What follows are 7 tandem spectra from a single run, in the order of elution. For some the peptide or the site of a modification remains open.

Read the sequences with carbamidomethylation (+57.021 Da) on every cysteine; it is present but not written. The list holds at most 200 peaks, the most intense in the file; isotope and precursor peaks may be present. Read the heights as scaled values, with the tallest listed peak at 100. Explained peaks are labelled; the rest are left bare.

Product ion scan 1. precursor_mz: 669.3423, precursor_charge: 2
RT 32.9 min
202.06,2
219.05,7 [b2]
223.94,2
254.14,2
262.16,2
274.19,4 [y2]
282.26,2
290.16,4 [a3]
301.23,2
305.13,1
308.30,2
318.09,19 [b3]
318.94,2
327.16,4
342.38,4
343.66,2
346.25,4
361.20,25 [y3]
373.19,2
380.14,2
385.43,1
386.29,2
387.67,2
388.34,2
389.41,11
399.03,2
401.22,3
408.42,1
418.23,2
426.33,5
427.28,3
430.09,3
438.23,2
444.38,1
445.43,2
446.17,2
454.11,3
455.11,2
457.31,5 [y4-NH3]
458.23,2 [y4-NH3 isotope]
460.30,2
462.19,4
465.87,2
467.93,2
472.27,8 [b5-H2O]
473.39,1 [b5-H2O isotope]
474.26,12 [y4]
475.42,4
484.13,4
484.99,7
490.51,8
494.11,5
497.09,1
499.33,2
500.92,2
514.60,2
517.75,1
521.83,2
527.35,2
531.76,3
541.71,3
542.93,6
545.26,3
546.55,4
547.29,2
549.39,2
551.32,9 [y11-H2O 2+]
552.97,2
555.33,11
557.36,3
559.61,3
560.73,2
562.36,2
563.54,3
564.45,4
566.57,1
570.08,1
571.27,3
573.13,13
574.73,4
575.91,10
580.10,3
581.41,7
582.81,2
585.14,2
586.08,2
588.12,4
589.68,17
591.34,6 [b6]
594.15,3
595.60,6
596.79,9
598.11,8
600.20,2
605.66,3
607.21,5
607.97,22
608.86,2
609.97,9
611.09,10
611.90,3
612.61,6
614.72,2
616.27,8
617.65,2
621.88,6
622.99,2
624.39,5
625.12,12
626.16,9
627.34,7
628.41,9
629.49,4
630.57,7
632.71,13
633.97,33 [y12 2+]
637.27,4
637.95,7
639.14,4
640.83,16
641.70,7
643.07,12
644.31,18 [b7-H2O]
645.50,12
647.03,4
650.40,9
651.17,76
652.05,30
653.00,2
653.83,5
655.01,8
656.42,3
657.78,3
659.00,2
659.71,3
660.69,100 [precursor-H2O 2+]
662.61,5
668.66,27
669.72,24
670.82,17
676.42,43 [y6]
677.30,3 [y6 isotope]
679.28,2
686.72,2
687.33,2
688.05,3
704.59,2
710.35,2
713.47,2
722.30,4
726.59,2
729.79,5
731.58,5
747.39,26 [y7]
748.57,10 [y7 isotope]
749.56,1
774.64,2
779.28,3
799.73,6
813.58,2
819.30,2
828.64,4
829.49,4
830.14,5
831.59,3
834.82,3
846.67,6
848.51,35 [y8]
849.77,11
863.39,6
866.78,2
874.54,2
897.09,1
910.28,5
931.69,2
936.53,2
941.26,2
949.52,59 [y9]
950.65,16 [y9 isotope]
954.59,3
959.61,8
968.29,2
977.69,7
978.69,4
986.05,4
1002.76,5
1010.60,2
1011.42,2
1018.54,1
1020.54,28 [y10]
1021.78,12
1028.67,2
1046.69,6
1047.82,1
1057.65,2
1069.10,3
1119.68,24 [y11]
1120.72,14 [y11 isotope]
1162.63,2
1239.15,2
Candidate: AM(ox)VATTASDISVR - secure
Matched intensity: 37% | Backbone bonds with an ion: 10 of 12 | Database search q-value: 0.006

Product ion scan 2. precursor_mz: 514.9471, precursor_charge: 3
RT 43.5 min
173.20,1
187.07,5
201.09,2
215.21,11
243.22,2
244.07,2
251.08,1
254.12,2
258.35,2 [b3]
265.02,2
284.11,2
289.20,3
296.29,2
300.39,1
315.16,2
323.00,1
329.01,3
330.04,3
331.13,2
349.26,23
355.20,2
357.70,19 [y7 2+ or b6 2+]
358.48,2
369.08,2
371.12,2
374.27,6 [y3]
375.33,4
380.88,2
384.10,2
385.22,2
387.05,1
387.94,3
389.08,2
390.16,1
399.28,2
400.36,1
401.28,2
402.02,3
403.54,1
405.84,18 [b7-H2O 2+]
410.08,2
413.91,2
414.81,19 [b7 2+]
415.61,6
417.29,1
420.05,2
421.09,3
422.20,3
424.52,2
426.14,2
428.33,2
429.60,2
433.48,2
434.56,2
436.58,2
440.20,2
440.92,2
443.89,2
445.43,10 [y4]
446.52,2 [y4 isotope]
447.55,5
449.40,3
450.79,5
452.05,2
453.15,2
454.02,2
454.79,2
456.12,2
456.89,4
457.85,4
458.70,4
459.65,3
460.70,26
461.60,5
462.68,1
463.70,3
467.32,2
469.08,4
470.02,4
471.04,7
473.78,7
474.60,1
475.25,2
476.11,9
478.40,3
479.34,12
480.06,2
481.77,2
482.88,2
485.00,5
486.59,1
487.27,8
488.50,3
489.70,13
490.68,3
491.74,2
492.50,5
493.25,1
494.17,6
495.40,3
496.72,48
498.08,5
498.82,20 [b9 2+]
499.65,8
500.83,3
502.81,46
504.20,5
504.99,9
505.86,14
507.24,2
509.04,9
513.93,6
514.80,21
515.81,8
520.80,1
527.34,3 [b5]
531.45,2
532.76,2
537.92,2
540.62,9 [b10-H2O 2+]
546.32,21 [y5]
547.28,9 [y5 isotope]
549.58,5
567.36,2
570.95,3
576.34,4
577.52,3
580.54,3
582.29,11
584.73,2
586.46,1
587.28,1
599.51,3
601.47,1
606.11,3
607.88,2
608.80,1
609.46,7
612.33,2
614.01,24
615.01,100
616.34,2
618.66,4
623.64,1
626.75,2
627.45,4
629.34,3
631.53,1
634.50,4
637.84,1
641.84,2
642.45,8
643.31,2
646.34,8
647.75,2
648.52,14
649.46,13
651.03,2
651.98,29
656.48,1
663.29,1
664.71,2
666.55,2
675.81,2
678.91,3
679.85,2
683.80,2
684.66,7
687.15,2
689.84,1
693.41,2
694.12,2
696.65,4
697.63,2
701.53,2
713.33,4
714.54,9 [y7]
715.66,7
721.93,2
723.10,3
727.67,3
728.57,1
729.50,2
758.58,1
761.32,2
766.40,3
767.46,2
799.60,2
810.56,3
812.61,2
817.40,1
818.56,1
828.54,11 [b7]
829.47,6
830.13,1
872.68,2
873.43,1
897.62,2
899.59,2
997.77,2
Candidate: VGTLRWDPATAQAR at M+1 - secure
Matched intensity: 15% | Backbone bonds with an ion: 6 of 13 | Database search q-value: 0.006

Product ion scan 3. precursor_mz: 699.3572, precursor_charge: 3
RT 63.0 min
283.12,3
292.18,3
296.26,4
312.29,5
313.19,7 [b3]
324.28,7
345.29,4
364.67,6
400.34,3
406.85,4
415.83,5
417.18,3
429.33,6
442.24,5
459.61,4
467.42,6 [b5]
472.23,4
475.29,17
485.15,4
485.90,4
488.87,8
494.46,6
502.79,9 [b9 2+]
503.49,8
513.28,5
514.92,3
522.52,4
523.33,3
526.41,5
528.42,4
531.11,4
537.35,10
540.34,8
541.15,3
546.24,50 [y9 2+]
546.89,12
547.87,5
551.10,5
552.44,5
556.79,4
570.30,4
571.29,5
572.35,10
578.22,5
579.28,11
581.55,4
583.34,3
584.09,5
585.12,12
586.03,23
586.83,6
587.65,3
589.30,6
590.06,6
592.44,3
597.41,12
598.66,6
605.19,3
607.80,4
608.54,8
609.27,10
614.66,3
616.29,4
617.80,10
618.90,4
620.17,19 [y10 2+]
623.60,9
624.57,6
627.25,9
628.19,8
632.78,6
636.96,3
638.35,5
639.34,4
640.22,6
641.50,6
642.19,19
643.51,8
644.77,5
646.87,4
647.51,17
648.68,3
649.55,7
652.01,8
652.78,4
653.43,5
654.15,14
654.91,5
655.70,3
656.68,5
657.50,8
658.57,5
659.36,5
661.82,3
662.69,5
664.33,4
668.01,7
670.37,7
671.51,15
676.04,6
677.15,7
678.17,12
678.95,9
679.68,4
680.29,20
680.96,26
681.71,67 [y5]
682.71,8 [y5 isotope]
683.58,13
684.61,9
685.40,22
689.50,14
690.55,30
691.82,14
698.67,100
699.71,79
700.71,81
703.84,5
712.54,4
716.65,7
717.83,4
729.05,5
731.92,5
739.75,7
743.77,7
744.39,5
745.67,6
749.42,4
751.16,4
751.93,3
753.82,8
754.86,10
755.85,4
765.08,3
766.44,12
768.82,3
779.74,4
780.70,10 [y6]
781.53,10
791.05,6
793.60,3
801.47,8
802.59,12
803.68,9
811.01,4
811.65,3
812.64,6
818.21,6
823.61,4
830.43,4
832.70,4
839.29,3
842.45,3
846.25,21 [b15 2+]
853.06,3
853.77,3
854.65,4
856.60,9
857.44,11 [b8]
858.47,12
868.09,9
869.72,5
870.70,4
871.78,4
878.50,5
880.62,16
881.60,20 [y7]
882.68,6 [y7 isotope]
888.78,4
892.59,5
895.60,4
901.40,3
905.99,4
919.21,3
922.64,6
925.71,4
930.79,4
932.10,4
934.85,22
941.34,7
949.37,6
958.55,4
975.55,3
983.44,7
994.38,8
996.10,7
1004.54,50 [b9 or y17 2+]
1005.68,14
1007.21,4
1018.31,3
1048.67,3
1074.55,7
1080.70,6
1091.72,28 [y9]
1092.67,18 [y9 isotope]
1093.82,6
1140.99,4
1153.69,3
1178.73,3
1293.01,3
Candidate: SPKPGQDFFPLTVNYQEK at M+1 - secure
Matched intensity: 18% | Backbone bonds with an ion: 8 of 17 | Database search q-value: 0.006

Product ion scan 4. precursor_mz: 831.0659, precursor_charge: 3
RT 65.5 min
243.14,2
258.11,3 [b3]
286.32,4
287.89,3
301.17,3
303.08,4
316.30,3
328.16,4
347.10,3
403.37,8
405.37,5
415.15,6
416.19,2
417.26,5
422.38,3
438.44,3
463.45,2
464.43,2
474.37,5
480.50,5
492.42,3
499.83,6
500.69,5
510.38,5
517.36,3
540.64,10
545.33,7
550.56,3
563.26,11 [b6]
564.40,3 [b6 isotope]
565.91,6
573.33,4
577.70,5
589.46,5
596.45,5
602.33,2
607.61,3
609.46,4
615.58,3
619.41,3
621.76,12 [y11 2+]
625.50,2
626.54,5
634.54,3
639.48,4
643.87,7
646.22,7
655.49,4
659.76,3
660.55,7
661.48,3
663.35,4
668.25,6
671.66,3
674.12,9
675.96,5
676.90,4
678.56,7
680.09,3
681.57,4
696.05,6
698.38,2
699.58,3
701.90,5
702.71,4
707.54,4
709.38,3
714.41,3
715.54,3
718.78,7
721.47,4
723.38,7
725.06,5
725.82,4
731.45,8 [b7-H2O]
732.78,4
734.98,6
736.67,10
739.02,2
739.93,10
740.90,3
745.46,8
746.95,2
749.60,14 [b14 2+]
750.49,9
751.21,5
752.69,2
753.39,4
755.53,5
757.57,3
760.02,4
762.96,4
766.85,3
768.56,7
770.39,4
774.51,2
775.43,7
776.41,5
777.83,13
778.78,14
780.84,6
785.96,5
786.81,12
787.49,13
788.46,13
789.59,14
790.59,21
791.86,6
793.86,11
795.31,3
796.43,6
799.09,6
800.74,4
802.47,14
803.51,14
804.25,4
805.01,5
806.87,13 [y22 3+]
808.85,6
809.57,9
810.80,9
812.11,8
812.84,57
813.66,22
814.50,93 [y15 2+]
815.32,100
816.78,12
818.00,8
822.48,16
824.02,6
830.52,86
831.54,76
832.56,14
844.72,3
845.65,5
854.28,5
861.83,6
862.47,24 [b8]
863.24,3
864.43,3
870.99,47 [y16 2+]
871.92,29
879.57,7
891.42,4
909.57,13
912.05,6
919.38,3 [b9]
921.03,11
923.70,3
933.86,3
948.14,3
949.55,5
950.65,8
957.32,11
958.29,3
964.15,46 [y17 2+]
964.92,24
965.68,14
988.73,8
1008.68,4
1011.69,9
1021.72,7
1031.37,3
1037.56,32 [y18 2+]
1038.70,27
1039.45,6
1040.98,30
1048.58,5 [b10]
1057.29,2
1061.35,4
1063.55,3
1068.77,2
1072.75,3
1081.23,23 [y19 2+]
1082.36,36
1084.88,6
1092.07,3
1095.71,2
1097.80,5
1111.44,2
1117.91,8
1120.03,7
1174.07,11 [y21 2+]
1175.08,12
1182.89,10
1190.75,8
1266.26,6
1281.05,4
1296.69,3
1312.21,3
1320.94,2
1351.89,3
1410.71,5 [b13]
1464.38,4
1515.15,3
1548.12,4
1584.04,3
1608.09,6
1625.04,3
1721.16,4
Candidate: AADASFWLGEAQYSQGKFNEAAK at M+2 - probable
Matched intensity: 20% | Backbone bonds with an ion: 13 of 22

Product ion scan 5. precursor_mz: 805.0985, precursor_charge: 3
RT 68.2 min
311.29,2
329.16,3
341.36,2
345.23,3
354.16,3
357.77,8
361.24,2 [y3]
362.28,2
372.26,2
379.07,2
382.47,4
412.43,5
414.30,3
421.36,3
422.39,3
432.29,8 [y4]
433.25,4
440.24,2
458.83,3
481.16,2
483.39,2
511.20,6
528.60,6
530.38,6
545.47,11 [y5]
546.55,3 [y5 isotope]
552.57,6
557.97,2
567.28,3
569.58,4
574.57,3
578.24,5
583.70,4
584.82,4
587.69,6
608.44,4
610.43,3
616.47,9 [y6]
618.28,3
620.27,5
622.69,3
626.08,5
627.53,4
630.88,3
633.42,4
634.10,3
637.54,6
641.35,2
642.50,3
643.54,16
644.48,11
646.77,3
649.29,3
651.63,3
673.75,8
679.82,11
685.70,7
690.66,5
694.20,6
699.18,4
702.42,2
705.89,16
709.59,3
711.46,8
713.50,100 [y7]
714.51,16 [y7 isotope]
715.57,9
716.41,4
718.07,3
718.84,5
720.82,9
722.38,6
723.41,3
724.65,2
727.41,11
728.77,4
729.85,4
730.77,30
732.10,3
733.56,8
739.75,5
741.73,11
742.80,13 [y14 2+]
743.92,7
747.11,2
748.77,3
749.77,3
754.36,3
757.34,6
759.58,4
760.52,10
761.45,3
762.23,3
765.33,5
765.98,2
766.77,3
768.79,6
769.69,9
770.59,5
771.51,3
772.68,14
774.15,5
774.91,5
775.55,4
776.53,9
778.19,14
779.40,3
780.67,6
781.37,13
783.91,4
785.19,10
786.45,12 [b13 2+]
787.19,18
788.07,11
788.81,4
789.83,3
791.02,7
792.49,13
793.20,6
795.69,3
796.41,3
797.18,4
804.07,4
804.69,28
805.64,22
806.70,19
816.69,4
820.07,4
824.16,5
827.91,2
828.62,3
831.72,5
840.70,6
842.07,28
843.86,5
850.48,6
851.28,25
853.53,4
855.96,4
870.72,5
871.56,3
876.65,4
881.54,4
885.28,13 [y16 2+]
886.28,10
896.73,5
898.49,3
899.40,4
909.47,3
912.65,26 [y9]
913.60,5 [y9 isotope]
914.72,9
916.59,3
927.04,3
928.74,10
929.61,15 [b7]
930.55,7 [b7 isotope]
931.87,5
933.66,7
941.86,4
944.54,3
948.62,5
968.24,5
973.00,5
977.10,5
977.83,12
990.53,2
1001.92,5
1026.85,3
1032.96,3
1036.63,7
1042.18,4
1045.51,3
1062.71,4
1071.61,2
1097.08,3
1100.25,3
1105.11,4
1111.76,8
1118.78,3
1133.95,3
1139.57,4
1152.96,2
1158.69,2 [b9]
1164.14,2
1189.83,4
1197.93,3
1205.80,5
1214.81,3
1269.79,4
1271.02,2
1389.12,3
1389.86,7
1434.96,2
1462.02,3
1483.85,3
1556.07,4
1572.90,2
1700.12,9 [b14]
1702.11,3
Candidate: LTDQWWVDNKTLAQPAIASVR at M+1 - secure
Matched intensity: 20% | Backbone bonds with an ion: 10 of 20 | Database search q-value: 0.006

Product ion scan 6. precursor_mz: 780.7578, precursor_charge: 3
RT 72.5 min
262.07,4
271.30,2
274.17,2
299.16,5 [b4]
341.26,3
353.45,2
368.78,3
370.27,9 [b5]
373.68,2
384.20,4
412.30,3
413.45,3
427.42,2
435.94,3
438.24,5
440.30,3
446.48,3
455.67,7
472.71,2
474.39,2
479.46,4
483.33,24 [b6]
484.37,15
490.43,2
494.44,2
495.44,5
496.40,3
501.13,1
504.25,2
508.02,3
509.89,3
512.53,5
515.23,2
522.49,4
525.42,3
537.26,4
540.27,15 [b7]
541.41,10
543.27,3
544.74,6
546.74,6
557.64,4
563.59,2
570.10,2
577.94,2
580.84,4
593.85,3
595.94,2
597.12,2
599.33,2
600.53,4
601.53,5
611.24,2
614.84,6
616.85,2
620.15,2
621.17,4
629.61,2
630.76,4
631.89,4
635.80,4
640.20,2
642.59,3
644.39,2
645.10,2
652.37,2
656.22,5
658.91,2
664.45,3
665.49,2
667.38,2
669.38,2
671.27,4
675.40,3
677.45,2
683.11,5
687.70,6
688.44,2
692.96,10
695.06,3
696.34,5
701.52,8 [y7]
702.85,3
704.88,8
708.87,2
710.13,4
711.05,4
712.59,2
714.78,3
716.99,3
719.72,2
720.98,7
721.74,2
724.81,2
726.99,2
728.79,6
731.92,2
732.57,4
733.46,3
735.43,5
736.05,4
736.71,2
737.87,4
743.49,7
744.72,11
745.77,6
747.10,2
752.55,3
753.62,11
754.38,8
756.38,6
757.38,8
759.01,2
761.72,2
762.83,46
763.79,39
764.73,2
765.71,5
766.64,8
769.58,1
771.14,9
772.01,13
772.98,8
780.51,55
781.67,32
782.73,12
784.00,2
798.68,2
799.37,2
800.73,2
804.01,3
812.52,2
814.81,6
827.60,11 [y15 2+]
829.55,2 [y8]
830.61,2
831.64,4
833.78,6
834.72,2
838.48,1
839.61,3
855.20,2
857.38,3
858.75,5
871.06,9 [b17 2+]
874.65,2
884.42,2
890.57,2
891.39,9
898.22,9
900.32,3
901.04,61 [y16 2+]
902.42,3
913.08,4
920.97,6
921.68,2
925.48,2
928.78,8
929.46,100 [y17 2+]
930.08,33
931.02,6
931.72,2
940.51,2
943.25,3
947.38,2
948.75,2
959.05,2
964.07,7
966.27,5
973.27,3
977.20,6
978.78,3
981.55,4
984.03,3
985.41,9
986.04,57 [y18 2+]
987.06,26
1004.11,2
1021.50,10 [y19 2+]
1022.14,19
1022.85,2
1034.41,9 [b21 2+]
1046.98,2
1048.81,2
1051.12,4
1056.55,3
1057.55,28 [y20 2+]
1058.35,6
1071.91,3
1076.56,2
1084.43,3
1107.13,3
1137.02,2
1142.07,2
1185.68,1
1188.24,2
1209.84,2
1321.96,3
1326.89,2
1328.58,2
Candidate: GAVAALGFN(deam)YFDVGKQTGAVVVR - favoured

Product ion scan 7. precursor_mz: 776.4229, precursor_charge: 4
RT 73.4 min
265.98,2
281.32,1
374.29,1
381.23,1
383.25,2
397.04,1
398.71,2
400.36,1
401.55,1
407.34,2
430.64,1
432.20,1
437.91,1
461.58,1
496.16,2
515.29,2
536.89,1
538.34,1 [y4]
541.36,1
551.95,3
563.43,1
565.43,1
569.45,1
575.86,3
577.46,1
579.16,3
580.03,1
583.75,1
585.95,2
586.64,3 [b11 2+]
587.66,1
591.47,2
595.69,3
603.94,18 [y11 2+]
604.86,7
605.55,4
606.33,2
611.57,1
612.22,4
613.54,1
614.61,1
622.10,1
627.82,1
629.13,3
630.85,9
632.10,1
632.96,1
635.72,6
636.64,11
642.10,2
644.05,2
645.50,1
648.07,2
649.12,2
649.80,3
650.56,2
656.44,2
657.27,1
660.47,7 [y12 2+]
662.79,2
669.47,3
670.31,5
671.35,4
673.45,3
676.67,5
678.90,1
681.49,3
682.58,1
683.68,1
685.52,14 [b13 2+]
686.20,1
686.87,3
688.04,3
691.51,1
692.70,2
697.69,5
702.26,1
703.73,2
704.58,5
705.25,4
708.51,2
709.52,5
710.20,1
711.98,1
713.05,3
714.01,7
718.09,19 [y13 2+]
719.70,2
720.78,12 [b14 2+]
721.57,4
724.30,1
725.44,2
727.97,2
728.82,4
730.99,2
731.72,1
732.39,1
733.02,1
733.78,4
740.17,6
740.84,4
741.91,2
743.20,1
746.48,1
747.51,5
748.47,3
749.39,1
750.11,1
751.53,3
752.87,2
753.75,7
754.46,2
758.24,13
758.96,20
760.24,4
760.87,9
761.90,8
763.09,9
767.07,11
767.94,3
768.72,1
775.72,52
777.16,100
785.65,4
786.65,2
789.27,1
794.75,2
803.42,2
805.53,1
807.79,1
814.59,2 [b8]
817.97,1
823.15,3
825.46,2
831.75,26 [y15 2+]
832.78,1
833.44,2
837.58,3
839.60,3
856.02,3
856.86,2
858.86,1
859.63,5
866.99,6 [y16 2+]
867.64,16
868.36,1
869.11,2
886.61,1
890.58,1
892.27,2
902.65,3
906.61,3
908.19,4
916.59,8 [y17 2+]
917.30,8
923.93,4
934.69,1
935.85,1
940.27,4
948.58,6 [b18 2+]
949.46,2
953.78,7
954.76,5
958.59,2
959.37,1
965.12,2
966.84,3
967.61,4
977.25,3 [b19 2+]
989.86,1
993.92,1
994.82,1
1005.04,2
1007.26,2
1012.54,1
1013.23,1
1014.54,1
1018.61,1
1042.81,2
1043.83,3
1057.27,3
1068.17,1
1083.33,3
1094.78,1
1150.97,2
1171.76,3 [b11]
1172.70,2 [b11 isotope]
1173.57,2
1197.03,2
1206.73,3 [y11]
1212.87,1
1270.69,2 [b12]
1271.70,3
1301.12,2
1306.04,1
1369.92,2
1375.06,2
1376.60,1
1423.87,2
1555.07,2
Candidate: AIVESGRTDIEVVAINDLGPVETNAHLLR at M+1 - probable
Matched intensity: 17% | Backbone bonds with an ion: 10 of 28 | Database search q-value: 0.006

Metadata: Proteolytic enzyme: trypsin. MS used: LTQ Orbitrap Elite. Low-resolution MS/MS; allow 0.5 m/z on fragment masses.